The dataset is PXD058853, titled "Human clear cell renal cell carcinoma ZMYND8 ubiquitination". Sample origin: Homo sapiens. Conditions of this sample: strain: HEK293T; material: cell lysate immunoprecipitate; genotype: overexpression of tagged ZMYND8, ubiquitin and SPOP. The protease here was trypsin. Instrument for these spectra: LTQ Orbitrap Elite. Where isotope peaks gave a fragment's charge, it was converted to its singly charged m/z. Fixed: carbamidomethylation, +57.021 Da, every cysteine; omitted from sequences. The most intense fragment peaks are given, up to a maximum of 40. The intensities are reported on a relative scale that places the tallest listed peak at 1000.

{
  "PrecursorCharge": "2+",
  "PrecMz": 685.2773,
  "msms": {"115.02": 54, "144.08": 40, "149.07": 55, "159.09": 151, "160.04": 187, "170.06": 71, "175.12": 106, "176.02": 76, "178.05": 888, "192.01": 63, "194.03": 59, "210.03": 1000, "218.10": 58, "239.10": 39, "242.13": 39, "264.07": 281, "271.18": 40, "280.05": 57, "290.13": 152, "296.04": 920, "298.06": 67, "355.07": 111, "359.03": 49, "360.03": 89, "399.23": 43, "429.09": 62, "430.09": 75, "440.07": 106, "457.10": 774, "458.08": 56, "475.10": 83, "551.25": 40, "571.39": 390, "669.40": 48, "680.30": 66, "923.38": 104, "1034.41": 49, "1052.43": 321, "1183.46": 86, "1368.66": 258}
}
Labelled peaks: {"175.12": "y1", "551.25": "y4", "680.30": "y5", "923.38": "y7", "1052.43": "y8", "1183.46": "y9", "1034.41": "y8-H2O", "290.13": "a2", "159.09": "immonium W"}
Top candidate: WMENEEDFNR
Certainty: fairly confident, 90%
Modified residues: none
Backbone bonds with an ion: 6 of 9
Source protein: Polyadenylate-binding protein-interacting protein 2B (PAIP2B, Q9ULR5)
Residues: 36-45
Observed mass: 1368.540 Da
Residues the ladder does not order: N4-E5, D7-N9